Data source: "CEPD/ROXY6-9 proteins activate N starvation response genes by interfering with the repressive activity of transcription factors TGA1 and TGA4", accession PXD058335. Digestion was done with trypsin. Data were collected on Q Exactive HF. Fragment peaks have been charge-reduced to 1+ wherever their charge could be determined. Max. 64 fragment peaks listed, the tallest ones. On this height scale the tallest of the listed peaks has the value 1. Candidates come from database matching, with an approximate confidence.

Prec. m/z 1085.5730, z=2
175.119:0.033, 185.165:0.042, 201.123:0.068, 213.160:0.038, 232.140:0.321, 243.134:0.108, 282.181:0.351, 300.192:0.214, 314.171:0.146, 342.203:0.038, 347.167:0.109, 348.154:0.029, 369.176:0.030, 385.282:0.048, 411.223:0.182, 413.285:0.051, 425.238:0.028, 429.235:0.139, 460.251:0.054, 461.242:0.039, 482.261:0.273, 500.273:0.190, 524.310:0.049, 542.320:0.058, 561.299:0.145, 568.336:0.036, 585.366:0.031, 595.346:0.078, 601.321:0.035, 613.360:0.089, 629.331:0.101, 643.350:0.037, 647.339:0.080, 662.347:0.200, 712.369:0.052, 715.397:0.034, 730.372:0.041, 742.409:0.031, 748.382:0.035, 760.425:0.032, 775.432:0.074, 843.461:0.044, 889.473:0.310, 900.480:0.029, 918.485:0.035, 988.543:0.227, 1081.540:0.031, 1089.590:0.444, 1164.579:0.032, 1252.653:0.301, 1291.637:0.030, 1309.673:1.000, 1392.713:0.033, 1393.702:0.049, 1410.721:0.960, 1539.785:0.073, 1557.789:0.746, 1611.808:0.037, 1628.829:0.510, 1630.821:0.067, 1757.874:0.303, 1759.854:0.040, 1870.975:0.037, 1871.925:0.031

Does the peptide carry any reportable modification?
None to report.

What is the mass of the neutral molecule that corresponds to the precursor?
By the relation M = (m/z − 1.00728) × 2, M is 2169.131 Da.

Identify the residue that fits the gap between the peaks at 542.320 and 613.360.
Delta = 71.040; match: alanine (A) (residue mass 71.037).

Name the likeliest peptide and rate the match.
ISVLEAFTGYTVNLTTLDGR [secure, 99%]

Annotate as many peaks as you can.
175.119 is y1; 185.165 is int VL-CO; 201.123 is b2; 213.160 is int VL; 232.140 is y2; 243.134 is int LE; 282.181 is b3-H2O; 300.192 is b3; 314.171 is int LEA; 342.203 is int VLE; 347.167 is y3; 348.154 is int EAF; 429.235 is int SVLE; 460.251 is y4; 461.242 is int LEAF; 524.310 is b5-H2O; 542.320 is b5; 561.299 is y5; 595.346 is b6-H2O; 613.360 is b6; 662.347 is y6; 742.409 is b7-H2O; 760.425 is b7; 775.432 is y7; 843.461 is b8-H2O; 889.473 is y8; 900.480 is b9-H2O; 918.485 is b9; 988.543 is y9; 1089.590 is y10; 1252.653 is y11; 1309.673 is y12; 1392.713 is y13-H2O; 1393.702 is y13-NH3; 1410.721 is y13; 1539.785 is y14-H2O; 1557.789 is y14; 1611.808 is y15-NH3; 1628.829 is y15; 1757.874 is y16

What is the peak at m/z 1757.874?
That peak, m/z 1757.874, is y16: the last 16 residues (EAFTGYTVNLTTLDGR), charge 1+.